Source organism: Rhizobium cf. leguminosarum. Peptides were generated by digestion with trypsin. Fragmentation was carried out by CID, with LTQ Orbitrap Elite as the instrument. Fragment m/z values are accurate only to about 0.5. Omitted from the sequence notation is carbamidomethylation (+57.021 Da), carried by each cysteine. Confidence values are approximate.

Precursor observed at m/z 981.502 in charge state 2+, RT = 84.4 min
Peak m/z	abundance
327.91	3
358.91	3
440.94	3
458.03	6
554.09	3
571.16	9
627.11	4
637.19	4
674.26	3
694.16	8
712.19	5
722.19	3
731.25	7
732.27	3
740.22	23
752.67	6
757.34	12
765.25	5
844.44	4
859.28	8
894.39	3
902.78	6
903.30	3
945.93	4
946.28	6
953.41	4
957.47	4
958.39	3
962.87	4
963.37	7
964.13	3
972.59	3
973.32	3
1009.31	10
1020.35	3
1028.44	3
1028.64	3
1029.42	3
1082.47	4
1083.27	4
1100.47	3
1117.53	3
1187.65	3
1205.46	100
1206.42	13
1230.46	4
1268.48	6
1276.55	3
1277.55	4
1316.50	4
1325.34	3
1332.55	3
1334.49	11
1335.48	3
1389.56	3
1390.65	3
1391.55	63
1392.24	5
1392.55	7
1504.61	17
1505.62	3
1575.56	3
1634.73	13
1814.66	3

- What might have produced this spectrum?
  IMNVIGEPVDEAGPLVTAH, confident

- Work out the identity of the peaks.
  327.91 = y(3) +TAH, 637.19 = y(6) +PLV, 694.16 = y(7) +G, 765.25 = y(8) +A, 894.39 = y(9) +E, 1009.31 = y(10) +D, 1205.46 = y(12) +PV, 1334.49 = y(13) +E, 1391.55 = y(14) +G, 1504.61 = y(15) +I, 859.28 = y(17)^2+ +NV, 358.91 = b(3) +IMN, 458.03 = b(4) +V, 571.16 = b(5) +I, 757.34 = b(7) +GE, 953.41 = b(9) +PV, 1268.48 = b(12) +DEA, 1634.73 = b(16), 1316.50 = y(13)-18, 440.94 = b(4)-17, 554.09 = b(5)-17, 740.22 = b(7)-17, 1206.42 = y(12) isotope, 1335.48 = y(13) isotope, 1505.62 = y(15) isotope

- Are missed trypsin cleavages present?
  None were missed.

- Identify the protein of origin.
  ATP synthase subunit beta (atpD, B5ZSN7, Rhizobium leguminosarum), residues 96 to 114; the same sequence is also encoded elsewhere (other genes: 1).